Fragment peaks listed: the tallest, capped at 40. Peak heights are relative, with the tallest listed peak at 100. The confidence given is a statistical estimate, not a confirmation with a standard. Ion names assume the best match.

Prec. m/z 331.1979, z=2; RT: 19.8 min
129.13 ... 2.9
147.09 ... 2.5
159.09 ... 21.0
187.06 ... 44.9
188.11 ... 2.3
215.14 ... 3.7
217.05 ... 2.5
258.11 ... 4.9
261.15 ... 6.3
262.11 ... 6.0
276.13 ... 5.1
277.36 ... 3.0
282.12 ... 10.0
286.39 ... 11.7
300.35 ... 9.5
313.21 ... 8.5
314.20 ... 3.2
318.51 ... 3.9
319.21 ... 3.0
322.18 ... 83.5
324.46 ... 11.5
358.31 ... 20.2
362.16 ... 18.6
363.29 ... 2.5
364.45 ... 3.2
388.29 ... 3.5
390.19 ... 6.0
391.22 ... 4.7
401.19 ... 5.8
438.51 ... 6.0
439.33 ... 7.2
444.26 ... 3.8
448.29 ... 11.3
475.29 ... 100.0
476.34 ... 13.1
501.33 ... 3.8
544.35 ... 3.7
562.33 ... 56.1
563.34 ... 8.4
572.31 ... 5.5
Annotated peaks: y1 = 147.09, y3 = 261.15, y4 = 362.16, y5 = 475.29, y6 = 562.33, b2 = 187.06, b3 = 300.35, b4 = 401.19, y1-H2O = 129.13, y6-H2O = 544.35, a2 = 159.09, b3-H2O or y6++ = 282.12, p-H2O++ = 322.18, y4 iso1 = 363.29, y5 iso1 = 476.34, y6 iso1 = 563.34
Best hit: VSLTGGK [0.95]
Molecular formula: C28H52N8O10
Theoretical neutral mass: 660.3806 Da
Precursor error: +0.9 ppm
Explained intensity: 73%
Bond coverage: 5 of 6
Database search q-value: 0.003
Stretches of unproven order: none

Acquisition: The sample is from Clostridioides difficile 050-P50-2011. Recorded for this sample: material: cells (cytoplasmic proteome); genotype: wild type; treatment: high iron; dose: 15 µM iron; time: exponential growth phase; medium: Clostridium difficile minimal medium (CDMM). The proteins underwent trypsin digestion. Acquisition: CID on LTQ Orbitrap Elite. MS2 resolution: low (0.5 m/z tolerance).